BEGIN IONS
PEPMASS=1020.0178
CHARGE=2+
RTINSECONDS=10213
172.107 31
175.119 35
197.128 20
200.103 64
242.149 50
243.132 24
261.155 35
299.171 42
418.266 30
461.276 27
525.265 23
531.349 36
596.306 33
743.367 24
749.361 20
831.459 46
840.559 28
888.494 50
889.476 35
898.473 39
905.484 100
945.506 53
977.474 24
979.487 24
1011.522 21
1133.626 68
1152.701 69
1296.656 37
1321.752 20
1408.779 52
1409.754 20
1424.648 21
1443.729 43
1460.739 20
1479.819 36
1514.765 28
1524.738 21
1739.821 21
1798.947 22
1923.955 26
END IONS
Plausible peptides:
  GGEPIAAFYLDPYSRPASK, probability 0.90
Mods: none
Mass error: +2.5 ppm
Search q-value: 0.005
Order not shown by the fragments: G1-E3, P4-A6, Y9-D11, P12-K19
Peaks accounted for:
  905.48 y8
  1296.66 y11
  1443.73 y12
  1514.77 y13
  898.47 y16++
  525.27 b6
  596.31 b7
  743.37 b8
  889.48 y16-H2O++

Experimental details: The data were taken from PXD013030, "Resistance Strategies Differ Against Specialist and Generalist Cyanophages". Sample conditions: organism: Synechococcus; treatment: cyanophage infection. Protein digestion was performed with trypsin. The fragmentation method was HCD, and the measurements were made on Q Exactive.